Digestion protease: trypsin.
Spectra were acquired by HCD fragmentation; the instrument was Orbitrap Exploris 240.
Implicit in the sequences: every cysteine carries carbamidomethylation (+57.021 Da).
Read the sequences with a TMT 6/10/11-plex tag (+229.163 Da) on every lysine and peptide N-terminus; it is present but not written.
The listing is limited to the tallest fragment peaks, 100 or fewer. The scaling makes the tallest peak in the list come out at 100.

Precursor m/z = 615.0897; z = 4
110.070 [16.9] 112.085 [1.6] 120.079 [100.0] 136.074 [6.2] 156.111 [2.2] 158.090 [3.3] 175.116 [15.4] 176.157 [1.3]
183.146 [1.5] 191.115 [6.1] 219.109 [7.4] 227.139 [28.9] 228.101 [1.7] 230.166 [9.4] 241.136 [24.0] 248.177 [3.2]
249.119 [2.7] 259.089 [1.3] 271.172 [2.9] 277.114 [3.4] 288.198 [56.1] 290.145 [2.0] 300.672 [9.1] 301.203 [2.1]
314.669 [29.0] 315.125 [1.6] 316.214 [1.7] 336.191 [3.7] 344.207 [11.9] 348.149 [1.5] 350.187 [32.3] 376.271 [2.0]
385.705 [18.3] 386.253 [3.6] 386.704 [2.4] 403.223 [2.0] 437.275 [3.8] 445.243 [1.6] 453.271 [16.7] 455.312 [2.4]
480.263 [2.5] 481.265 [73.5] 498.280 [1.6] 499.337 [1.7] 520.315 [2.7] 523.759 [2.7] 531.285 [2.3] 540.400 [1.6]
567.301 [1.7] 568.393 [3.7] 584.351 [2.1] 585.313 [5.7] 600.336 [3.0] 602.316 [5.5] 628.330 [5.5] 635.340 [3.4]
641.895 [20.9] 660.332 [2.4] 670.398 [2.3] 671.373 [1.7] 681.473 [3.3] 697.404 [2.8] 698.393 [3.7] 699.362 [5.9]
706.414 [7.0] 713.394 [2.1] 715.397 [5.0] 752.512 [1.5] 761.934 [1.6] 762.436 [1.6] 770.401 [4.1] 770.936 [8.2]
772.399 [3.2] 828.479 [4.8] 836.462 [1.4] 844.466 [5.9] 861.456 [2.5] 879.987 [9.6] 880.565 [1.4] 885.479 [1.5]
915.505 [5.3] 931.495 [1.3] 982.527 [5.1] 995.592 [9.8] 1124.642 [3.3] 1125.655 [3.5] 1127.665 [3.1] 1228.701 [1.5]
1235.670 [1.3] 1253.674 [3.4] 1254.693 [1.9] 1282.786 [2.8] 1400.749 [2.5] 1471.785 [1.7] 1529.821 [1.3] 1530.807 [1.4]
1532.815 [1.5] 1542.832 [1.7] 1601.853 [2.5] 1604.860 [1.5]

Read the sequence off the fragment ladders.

The 4+ precursor ion, m/z 615.0897, has neutral mass 2456.330 Da.

y series, read from the C-terminus, beginning at water plus a proton (19.018):
y1 175.116: +156.098 = R
y2 288.198: +113.082 = L/I
y3 403.223: +115.025 = D
y4 531.285: +128.062 = Q
y5 602.316: +71.031 = A
y6 715.397: +113.081 = L/I
y7 828.479: +113.082 = L/I
y9 1282.786: +454.307 = tentatively K(+229.16) + P, order unknown
Gap from the last y ion to MH+: 1174.55 = a gap, left open

b series, read from the N-terminus, beginning at a proton (1.007):
b ion 344.207: +343.200 = perhaps N, or G + G, after taking off the terminal +229.16
b ion 481.265: +137.058 = H
b ion 628.330: +147.065 = F
b ion 699.362: +71.032 = A
b ion 770.401: +71.039 = A

From b 770.401, y 1282.786 and the neutral mass: 405.16 = a gap, left open

Together the steps give <gap 343.200>HFAA<gap 405.16><gap 454.307>LLAQDLR, with each open stretch written as its mass. Each L may be isoleucine.

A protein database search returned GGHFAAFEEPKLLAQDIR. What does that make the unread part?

The gap of 343.200 is [+229.1629]-GG, calculated 343.206.
The gap of 405.16 is FEE, calculated 405.154.
The gap of 454.307 is PK[+229.1629], calculated 454.311.
The whole peptide comes to 2456.358 Da, against 2456.330 measured.

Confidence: very strong, 99%
Annotated peaks: imm. H (110.07), imm. R-NH3 (112.09), imm. F (120.08), y1-NH3 (158.09), y1 (175.12), internal FA-CO (191.12), internal FA (219.11), tag ion (230.17), b3^2 (241.14), internal FE-CO (249.12), internal EE (259.09), y2-NH3 (271.17), internal FE (277.11), y2 (288.20), internal FAA (290.15), b4^2 (314.67), internal AQD (315.13), a2 (316.21), b2 (344.21), internal AFE (348.15), b5^2 (350.19), b6^2 (385.71), y3 (403.22), a3 (453.27), internal PK (455.31), b3 (481.27), b8^2 (523.76), y4 (531.29), internal PKL (568.39), internal EPK (584.35), a4 (600.34), y5 (602.32), b4 (628.33), y9^2 (641.90), a5 (671.37), internal PKLL (681.47), y10-H2O^2 (697.40), b5 (699.36), y10^2 (706.41), internal EEPK (713.39), y6 (715.40), internal PKLLA (752.51), y11-H2O^2 (761.93), y11-H2O^2 isotope (762.44), b6 (770.40), y11^2 (770.94), y7 (828.48), y12^2 (844.47), y13^2 (879.99), internal PKLLAQ (880.57), y14^2 (915.51), y9 (1282.79)